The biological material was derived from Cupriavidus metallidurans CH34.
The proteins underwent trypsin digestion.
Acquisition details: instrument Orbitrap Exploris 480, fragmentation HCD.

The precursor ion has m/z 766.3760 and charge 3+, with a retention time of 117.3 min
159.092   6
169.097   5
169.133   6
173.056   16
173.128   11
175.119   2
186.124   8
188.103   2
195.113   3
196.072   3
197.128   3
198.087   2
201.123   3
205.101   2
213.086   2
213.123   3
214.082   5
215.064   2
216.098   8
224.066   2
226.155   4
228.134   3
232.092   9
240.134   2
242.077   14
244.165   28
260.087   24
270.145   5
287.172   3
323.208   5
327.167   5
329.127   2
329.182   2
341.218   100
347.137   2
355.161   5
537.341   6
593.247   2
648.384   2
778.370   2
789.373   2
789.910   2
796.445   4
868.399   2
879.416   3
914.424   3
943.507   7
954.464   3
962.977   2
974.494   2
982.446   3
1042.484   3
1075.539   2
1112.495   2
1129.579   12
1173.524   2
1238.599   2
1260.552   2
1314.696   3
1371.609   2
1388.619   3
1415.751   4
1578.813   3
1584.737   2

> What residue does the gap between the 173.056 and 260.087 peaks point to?
A gap of 87.031 fits serine (S), residue mass 87.032.

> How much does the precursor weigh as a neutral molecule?
2296.106 Da, calculated as (m/z − 1.00728) × 3.

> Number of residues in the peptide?
19 residues in total.

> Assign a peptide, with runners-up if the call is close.
DGSINTMYTK(cam)WFMQPVPPK
Conf.: 0.90
Competing matches: -

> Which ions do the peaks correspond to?
159.092 imm(W), 169.133 int. PV-CO, 173.056 b2+, 173.128 int. SI-CO, 188.103 int. NT-CO, 195.113 int. PP, 197.128 int. PV, 198.087 int. NT-H2O, 201.123 int. SI, 216.098 int. NT, 226.155 y2-H2O+, 228.134 int. IN, 232.092 a3+, 242.077 b3-H2O+, 244.165 y2+, 260.087 b3+, 287.172 int. TK(cam), 323.208 y3-H2O+, 329.127 int. NTM-H2O, 329.182 int. INT, 341.218 y3+, 347.137 int. NTM, 355.161 b4-H2O+, 537.341 y5+, 789.910 y12++, 796.445 y7+, 943.507 y8+, 954.464 y15-NH3++, 962.977 y15++, 1129.579 y9+, 1314.696 y10+, 1415.751 y11+, 1578.813 y12+

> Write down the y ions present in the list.
y2, y3, y5, y7, y8, y9, y10, y11, y12 and y15.

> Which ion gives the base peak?
That peak, m/z 341.218, is y3+: the last 3 residues (PPK), charge 1+.